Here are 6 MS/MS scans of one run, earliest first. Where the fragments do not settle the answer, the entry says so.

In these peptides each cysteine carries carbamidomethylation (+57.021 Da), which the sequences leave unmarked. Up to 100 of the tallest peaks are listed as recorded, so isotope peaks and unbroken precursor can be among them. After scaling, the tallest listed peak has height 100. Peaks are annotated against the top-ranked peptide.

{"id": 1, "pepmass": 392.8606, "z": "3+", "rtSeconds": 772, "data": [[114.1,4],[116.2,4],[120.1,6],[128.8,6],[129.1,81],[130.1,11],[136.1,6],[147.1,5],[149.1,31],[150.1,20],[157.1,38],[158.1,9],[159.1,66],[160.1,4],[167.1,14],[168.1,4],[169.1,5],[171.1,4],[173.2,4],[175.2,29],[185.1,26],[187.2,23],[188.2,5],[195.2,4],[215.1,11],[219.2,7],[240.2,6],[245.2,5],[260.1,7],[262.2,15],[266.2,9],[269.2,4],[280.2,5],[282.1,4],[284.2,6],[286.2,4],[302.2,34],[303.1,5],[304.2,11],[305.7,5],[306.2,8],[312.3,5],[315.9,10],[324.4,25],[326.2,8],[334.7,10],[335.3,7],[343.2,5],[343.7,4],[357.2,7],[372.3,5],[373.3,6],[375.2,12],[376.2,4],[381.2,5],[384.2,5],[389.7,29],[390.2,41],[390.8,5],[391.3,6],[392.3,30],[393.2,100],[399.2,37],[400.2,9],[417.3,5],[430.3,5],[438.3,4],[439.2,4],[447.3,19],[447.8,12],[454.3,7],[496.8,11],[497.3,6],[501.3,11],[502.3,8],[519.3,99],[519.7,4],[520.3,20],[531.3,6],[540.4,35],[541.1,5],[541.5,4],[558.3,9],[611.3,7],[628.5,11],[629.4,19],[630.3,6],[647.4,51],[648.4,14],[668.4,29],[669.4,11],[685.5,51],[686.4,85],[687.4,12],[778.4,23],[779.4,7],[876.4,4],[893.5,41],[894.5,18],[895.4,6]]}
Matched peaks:
y4	519.3
y5	647.4
y3	390.2
y7	893.5
a2 or y1-H2O	157.1
b4	399.2
y9 2+	540.4
y6 2+	389.7
y1	175.2
b2	185.1
y5 2+	324.4
y6	778.4
y7 2+	447.3
y5-H2O	629.4
y7 M+1	894.5
y2	262.2
b2-H2O	167.1
y5 M+1	648.4
y4-H2O	501.3
y8 2+	496.8
b4 M+1	400.2
y6 M+1	779.4
b3	284.2
y2-NH3	245.2
Proposed peptides:
  PSVDMKEQSR 99%

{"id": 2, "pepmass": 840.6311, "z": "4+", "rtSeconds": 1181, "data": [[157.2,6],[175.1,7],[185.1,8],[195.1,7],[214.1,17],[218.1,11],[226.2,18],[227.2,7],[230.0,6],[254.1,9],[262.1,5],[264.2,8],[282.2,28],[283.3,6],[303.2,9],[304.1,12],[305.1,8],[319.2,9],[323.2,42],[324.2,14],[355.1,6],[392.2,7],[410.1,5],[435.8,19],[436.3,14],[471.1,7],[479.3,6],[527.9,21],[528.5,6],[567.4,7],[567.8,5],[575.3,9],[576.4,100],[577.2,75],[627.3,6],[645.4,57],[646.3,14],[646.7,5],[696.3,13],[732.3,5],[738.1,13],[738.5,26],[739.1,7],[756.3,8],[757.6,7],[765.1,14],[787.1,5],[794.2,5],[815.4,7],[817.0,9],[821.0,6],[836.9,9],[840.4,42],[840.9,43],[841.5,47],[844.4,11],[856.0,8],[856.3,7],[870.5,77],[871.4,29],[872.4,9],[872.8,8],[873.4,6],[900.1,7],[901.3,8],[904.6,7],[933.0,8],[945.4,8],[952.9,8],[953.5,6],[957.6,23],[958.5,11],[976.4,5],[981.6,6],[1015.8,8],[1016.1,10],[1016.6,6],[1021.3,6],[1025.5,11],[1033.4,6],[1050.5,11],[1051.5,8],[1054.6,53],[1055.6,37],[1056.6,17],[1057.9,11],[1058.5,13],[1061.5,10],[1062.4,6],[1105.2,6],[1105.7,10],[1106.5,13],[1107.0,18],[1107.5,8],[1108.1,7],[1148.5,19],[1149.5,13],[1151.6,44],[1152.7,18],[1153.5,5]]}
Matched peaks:
y11 2+	576.4
y8	870.5
y6	645.4
y10	1054.6
y11	1151.6
y6 2+	323.2
y10 M+1	1055.6
y8 M+1	871.4
y9	957.6
y10 2+	527.9
y8 2+	435.8
b10	1148.5
y11 M+1	1152.7
y21 2+	1107.0
y6 M+1	646.3
y21 3+	738.1
b7-H3PO4	696.3
b10 M+1	1149.5
b2	218.1
b10-H3PO4	1050.5
y20 2+	1057.9
y9 M+1	958.5
b19-H2O 2+	1016.1
y3	319.2
b10-H3PO4 M+1	1051.5
y18 2+	945.4
y1	175.1
b6	627.3
b18 2+	981.6
y9 2+	479.3
b19-H3PO4 2+	976.4
y2	262.1
Proposed peptides:
  GCSPPKS(ph)PEKPPQSTSSESCPPSPQPTKGSR 75%
  GCS(ph)PPKSPEKPPQSTSSESCPPSPQPTKGSR 15%
These differ only in where the modification sits.

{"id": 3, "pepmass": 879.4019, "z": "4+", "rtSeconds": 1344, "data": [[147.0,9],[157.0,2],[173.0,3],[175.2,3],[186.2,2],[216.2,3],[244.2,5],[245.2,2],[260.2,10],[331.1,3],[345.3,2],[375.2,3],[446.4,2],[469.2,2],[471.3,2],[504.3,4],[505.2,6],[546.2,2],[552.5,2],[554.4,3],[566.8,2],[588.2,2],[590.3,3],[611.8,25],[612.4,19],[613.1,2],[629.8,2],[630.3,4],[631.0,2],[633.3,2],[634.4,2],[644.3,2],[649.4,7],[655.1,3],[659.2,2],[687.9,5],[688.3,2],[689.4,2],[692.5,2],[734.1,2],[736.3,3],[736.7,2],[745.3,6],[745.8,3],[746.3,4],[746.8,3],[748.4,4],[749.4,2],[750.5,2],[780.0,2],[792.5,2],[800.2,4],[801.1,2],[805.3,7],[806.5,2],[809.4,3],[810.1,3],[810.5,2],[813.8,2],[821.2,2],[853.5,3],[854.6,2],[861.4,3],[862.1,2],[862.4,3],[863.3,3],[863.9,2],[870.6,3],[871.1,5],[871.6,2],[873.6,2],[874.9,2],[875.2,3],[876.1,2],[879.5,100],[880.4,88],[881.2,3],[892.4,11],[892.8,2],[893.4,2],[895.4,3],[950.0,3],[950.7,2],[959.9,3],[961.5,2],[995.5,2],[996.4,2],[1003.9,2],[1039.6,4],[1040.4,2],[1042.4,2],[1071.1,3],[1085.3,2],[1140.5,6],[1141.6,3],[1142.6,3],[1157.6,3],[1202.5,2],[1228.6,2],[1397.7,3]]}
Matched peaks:
y9	892.4
y2	260.2
y1 or a2	147.0
y8	805.3
b5	505.2
b15 2+	745.3
y11	1140.5
b14 2+	687.9
b13 2+	630.3
y10	1039.6
y13	1397.7
y20 2+	1071.1
b2	175.2
y5	590.3
b18 2+	895.4
b19 2+	959.9
b16 2+	809.4
y11 M+1	1141.6
y3	375.2
b20 2+	995.5
y10 M+1	1040.4
y31 3+	1085.3
b2-H2O	157.0
b12	1202.5
b23 3+	792.5
Proposed peptides:
  SSSKDSRPSQAAGDN(deam)QGDEAKEQTFSGGTSQDIK 85%
  SSSKDSRPSQAAGDNQ(deam)GDEAKEQTFSGGTSQDIK 5%
These differ only in where the modification sits.

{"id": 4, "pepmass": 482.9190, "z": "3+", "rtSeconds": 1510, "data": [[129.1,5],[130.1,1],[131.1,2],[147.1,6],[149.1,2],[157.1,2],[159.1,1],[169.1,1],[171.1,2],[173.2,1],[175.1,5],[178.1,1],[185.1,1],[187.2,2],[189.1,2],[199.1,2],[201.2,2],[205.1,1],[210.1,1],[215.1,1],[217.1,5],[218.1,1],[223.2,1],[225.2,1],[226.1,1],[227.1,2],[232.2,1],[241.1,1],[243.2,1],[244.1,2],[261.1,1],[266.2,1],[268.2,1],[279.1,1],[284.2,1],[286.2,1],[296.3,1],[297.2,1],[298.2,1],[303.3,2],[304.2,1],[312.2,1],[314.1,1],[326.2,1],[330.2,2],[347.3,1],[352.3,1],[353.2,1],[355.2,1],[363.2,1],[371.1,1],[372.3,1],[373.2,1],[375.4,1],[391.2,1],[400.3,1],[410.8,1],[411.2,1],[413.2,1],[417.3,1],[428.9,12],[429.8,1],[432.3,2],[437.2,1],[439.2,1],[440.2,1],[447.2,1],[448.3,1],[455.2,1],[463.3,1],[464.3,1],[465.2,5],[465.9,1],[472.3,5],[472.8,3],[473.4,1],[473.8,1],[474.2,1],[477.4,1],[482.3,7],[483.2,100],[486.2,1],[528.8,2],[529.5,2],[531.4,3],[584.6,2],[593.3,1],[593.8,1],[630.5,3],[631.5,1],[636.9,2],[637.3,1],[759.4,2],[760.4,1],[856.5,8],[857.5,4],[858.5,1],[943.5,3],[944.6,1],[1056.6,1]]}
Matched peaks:
y8 2+	428.9
y8	856.5
a2	147.1
y9 2+	472.3
y8 M+1	857.5
y9	943.5
y6	630.5
y5	531.4
y3	303.3
y10 2+	528.8
y4	432.3
b3-H2O	244.1
y7	759.4
y11-H2O 2+	584.6
y11 2+	593.3
y3-NH3	286.2
y9 M+1	944.6
y10	1056.6
y6 M+1	631.5
b4-H2O	373.2
b4	391.2
y7 M+1	760.4
b5-H2O	486.2
Proposed peptides:
  SSSELSPEVVEKVG 90%

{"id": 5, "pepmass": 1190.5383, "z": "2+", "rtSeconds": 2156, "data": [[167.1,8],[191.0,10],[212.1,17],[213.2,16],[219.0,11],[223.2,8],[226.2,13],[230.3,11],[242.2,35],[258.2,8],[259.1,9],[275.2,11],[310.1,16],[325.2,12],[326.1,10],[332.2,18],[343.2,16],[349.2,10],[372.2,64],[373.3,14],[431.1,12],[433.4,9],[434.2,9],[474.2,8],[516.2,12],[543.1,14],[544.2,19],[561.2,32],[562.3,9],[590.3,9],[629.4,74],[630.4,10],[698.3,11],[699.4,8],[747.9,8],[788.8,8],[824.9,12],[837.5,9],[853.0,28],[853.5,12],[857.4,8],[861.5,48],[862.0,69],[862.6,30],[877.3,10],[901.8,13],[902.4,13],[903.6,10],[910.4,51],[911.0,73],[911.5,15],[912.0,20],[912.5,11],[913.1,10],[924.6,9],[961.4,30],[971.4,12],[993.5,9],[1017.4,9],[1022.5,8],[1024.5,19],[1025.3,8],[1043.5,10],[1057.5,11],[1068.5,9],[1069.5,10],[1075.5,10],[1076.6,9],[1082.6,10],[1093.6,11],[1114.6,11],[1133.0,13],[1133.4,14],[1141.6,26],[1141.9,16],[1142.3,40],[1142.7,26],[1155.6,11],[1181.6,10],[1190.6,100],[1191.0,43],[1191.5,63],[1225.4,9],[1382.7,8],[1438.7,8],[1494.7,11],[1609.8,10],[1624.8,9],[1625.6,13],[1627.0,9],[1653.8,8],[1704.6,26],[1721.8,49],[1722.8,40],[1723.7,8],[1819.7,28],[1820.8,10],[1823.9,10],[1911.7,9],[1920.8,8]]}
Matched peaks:
y5	629.4
y15 2+	862.0
y3	372.2
y16 2+	910.4
y16-H3PO4	1721.8
y16-H3PO4 2+	861.5
y15	1722.8
b5	561.2
y17 2+	961.4
y16	1819.7
precursor-H3PO4 2+	1141.6
b5-NH3	544.2
b3	332.2
y3 M+1	373.3
y14	1625.6
b8-NH3	853.5
y10-H3PO4	1057.5
b2	219.0
y2	275.2
y6-H3PO4	698.3
y10	1155.6
precursor-H2O 2+	1181.6
y16 M+1	1820.8
y15-H3PO4	1624.8
y9	1068.5
b5 M+1	562.3
y7	924.6
y12	1382.7
b16-H3PO4	1653.8
b14-H2O	1438.7
y15 M+1	1723.7
y2-NH3	258.2
y17	1920.8
Proposed peptides:
  SMLQTPPDQNLSGSKS(ph)PCPQK 90%

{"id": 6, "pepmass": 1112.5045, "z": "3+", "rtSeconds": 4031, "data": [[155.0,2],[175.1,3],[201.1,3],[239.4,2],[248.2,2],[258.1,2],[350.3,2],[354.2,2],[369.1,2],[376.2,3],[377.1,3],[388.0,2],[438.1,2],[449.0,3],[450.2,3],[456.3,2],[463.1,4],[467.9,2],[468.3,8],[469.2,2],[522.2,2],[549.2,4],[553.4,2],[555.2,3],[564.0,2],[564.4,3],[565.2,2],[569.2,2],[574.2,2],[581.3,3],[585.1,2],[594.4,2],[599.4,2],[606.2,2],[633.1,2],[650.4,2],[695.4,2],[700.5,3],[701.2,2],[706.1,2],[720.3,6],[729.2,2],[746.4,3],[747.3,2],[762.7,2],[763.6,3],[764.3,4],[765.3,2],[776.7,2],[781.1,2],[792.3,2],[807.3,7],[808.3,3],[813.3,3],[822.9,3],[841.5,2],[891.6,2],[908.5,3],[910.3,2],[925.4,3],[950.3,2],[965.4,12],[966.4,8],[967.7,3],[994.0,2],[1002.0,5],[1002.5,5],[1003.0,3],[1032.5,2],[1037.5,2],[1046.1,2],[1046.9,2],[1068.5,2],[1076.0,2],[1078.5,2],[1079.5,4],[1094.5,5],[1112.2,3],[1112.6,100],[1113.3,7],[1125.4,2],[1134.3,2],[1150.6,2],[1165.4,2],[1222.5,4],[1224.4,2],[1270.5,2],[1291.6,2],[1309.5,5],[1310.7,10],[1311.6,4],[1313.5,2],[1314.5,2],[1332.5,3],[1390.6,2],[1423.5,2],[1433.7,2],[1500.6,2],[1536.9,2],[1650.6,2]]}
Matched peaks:
y9	965.4
y7	807.3
y6	720.3
y13	1309.5
y20 2+	1002.5
b7	764.3
b4	463.1
y12	1222.5
y8	908.5
y4	564.4
b7-H2O	746.4
y3	449.0
b3	376.2
y7 M+1	808.3
y1	175.1
y18 2+	925.4
y13-H2O	1291.6
b12-H2O	1313.5
y11	1165.4
b7 M+1	765.3
y10	1078.5
y16	1650.6
Proposed peptides:
  M(ox)DISSTISDFMSPGPTDLLSGSLGTSGVDCNR picked at isotope +2 99%

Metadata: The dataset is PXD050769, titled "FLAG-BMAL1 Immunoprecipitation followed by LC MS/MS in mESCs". Species of origin: Mus musculus. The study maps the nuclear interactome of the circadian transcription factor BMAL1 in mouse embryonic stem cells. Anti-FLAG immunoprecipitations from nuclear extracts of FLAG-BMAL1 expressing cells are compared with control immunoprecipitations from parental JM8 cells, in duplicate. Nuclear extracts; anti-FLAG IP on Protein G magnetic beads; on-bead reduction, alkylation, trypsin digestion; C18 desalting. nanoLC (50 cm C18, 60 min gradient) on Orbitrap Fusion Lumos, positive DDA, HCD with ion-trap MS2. Experimental condition: strain: embryonic stem cells; material: nuclear extract; genotype: FLAG-BMAL1 expressing; treatment: anti-FLAG immunoprecipitation; extract: anti-FLAG pull-down, on-bead tryptic digest. Cleavage enzyme: trypsin. Acquired with HCD fragmentation. MS2 resolution: low (0.5 m/z tolerance).